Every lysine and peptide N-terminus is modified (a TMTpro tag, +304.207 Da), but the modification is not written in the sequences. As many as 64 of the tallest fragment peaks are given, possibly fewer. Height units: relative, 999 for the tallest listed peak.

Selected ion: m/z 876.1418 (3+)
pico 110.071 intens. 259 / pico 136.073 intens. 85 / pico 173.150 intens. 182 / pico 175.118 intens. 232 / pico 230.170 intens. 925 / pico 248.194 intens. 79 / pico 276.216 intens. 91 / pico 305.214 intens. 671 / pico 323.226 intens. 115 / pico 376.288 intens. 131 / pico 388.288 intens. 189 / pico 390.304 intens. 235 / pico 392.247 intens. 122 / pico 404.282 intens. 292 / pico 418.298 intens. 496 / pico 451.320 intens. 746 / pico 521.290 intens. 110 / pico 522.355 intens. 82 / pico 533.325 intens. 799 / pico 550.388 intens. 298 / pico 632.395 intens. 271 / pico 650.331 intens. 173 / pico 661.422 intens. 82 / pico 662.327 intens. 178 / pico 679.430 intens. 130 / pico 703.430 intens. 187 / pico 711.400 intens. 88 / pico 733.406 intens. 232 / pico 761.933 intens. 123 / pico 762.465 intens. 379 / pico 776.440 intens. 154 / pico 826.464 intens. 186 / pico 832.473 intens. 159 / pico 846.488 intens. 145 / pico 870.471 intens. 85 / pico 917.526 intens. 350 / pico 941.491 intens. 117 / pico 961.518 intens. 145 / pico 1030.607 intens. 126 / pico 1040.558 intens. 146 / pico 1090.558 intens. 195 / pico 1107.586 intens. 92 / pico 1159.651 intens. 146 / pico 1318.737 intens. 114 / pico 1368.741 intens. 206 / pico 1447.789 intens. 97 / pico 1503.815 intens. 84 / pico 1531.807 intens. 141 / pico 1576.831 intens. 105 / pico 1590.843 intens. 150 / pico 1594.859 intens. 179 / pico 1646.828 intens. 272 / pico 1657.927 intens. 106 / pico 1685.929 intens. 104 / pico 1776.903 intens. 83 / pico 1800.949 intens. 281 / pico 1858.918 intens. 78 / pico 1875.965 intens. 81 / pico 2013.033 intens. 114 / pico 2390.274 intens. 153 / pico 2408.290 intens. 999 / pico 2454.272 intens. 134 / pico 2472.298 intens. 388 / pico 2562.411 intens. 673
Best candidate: IDVAEEEKYDM(+15.99)EVK [firm, 99%]
PTMs: oxidation on M11 | Matched intensity: 43% | Source protein: Troponin I, fast skeletal muscle (Tnni2, P13412) | Protein positions: 72-85 | Taxon: Mus musculus | Neutral mass: 2625.404 Da | Order not fixed by the main ion series: none
Fragment matches: 451.320 y1; 550.388 y2; 679.430 y3; 826.464 y4; 941.491 y5; 418.298 b1; 533.325 b2; 632.395 b3; 703.430 b4; 832.473 b5; 961.518 b6; 1090.558 b7; 761.933 b8^2+; 1685.929 b9; 1800.949 b10; 661.422 y3-H2O; 762.465 y4-CH4SO; 1040.558 y6-CH4SO; 2013.033 b12-CH4SO; 390.304 a1; 1657.927 a9; 870.471 prec-NH3^3+; 711.400 KYD internal; 136.073 Imm-Y; 305.214 tag ion

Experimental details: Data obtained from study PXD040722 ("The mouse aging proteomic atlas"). The sample was sourced from Mus musculus. Recorded for this sample: strain: C57BL/6J; genotype: wild type; mixed in run: ages 6, 15, 24 and 30 months. The enzyme used for digestion was trypsin. Instrument used: Orbitrap Fusion Lumos.